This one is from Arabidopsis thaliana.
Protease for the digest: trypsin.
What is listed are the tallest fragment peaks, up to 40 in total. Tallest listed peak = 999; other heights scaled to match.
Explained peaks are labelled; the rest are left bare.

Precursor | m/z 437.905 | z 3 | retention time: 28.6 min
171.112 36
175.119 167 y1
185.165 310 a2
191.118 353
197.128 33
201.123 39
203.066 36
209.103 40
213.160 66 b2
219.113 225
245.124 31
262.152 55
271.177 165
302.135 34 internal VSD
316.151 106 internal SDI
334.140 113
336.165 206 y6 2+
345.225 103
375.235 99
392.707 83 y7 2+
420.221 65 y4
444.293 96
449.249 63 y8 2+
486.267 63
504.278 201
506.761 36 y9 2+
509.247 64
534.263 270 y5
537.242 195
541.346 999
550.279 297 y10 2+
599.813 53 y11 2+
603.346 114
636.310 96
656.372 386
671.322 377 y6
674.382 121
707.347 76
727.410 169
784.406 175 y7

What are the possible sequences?
LVSDILHNSSAR
Estimated probability: 0.85
Could also be: LVSDIIHNSSAR, probability 0.10
Mass alone cannot separate the I and L versions.

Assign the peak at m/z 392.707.
The peak at m/z 392.707 is y7 2+: the last 7 residues (LHNSSAR), charge 2+.

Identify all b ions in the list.
b2.

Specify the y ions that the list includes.
y1, y4, y5, y6, y7, y8, y9, y10 and y11.

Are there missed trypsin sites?
Missed cleavages: none.